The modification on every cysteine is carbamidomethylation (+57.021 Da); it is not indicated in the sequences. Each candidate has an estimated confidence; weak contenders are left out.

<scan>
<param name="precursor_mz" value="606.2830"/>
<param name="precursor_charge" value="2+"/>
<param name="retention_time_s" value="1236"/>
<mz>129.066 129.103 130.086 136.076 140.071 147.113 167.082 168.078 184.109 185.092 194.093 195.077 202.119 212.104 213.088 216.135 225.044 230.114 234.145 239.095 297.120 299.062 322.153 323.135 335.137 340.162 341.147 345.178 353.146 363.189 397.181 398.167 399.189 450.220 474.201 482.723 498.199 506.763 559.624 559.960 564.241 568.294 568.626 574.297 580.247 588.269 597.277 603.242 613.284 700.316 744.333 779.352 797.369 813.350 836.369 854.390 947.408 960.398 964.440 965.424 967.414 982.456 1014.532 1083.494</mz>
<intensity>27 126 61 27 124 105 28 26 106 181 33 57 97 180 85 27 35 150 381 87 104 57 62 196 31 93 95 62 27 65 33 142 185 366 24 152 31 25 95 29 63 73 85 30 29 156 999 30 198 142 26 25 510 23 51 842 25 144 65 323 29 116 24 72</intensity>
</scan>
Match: QTQGPSYSESK
Reliability: firm, 99%
Chemical formula: C50H78N14O21 | Calculated monoisotopic mass: 1210.5466 Da | Error: +4.0 ppm | Explained intensity: 75% | Protein: Poliovirus receptor (PVR, P15151) | Observed mass: 1210.551 Da | Residues the ladder does not order: none
Matched peaks:
parent-H2O++	597.277
y8+	854.390
y7+	797.369
y2+	234.145
y4+	450.220
y9-NH3+	965.424
y5+	613.284
y7++	399.189
internal-PS	185.092
b2-H2O+	212.104
y9-H2O++	482.723
b2+	230.114
y6+	700.316
b4-NH3+	398.167
y1-H2O+	129.103
y9+	982.456
y1+	147.113
a2+	202.119
b3-NH3+	341.147
b3-H2O+	340.162
b2-NH3+	213.088
y10+	1083.494
y3+	363.189
y9-H2O+	964.440
y3-H2O+	345.178
y1-NH3+	130.086
b4-H2O+	397.181
internal-PS-H2O	167.082
y2-H2O+	216.135
immonium Y	136.076
b7-H2O+	744.333
y7-H2O+	779.352

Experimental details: The biological source of the sample is Homo sapiens. Fragmentation by HCD.